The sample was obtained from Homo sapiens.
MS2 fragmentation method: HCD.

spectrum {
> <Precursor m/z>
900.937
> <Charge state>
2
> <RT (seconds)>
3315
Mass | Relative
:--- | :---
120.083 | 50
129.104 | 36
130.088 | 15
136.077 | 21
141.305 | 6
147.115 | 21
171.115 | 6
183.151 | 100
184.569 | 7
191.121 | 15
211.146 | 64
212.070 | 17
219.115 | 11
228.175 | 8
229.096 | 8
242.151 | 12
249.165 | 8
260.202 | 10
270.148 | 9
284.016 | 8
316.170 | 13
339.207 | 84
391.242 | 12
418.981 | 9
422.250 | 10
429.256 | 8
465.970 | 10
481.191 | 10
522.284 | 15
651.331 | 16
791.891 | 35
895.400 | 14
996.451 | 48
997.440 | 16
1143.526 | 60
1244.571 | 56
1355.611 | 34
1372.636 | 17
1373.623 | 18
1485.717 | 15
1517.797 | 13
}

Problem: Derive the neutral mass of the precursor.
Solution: Taking the proton mass 1.00728 off the m/z and then multiplying by 2 gives 1799.859 Da.

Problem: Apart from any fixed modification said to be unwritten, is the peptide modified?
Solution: No modifications to list.

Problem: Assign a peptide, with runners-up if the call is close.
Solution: FAPLQTFTDEEMMIK, probability 99%

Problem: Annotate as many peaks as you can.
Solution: 147.115 y1 +K, 260.202 y2 +I, 391.242 y3 +M, 522.284 y4 +M, 651.331 y5 +E, 895.400 y7 +DE, 996.451 y8 +T, 1143.526 y9 +F, 1244.571 y10 +T, 1372.636 y11 +Q, 1485.717 y12 +L, 791.891 y13(2+) +P, 219.115 b2 +FA, 316.170 b3 +P, 429.256 b4 +L, 129.104 y1-18, 130.088 y1-17, 1355.611 y11-17, 191.121 a2, 183.151 internal PL-28, 211.146 internal PL, 242.151 internal LQ, 339.207 internal PLQ, 120.083 imm(F)

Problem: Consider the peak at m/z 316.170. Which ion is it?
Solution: The ion at m/z 316.170 is b3, corresponding to the first 3 residues (FAP), charge 1+.

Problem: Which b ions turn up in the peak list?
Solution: b2, b3 and b4.

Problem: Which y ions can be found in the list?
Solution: y1, y2, y3, y4, y5, y7, y8, y9, y10, y11, y12 and y13.